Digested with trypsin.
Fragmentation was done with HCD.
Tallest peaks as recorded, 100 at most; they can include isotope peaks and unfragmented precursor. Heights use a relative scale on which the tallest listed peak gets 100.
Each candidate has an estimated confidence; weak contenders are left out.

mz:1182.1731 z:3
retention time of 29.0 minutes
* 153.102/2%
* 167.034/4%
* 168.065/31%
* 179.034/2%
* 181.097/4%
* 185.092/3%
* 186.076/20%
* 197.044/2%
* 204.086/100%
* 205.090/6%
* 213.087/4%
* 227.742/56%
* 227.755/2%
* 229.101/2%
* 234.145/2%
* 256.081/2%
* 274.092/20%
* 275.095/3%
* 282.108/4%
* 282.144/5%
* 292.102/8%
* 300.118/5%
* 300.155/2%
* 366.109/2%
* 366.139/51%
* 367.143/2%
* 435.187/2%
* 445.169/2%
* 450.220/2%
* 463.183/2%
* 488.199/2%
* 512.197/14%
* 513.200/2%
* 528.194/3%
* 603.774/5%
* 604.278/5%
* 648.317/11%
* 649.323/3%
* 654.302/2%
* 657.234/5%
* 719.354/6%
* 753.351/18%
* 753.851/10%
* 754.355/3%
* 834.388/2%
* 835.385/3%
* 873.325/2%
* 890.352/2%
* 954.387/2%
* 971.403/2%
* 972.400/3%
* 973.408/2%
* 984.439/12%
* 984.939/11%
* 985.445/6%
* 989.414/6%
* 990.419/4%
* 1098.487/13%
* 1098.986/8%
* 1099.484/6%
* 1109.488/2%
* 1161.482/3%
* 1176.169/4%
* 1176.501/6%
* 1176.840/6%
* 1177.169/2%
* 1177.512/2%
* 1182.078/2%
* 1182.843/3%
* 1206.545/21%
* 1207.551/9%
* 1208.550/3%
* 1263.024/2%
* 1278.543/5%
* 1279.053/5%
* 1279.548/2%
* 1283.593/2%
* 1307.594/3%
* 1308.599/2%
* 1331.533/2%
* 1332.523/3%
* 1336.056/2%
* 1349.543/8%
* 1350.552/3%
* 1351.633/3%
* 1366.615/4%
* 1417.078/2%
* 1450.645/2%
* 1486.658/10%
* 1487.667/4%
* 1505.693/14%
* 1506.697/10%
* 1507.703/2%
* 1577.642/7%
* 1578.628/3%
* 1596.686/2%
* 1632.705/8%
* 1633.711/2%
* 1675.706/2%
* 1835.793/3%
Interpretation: TNDSTEQNVSDGTPMPDSYPTTPSSTDAPTSESK, 99%
Molecular formula: C143H222N38O65S; Calculated mass: 3543.4955 Da; Backbone bonds with an ion: 13 of 33
Assigned peaks:
y2 234.15
int PDS-H2O 282.11
int PTT-H2O 282.14
int PDS 300.12
int PTT 300.16
y4 450.22
int PDSY 463.18
int PSSTD 488.20
y12²⁺ 603.77
y12²⁺ 13C 604.28
y6 648.32
y6 13C 649.32
y13²⁺ 654.30
y7 719.35
y15²⁺ 753.35
y15²⁺ 13C 753.85
y15²⁺ 13C2 754.36
y8 834.39
b8-NH3 873.33
b8 890.35
b9-H2O 971.40
b9-NH3 972.40
b9-NH3 13C 973.41
y19²⁺ 984.44
y19²⁺ 13C 984.94
y19²⁺ 13C2 985.45
b9 989.41
b9 13C 990.42
y21²⁺ 1098.49
y21²⁺ 13C 1098.99
y21²⁺ 13C2 1099.48
y11 1109.49
p-H2O³⁺ 1176.17
p-H2O³⁺ 13C 1176.50
p-H2O³⁺ 13C2 1176.84
p-H2O³⁺ 13C3 1177.17
y12 1206.55
y12 13C 1207.55
y12 13C2 1208.55
y25²⁺ 1278.54
y25²⁺ 13C 1279.05
y25²⁺ 13C2 1279.55
y13 1307.59
y13 13C 1308.60
b13-H2O 1331.53
b13-NH3 1332.52
b13 1349.54
b13 13C 1350.55
y15 1505.69
y15 13C 1506.70
y15 13C2 1507.70
b15 1577.64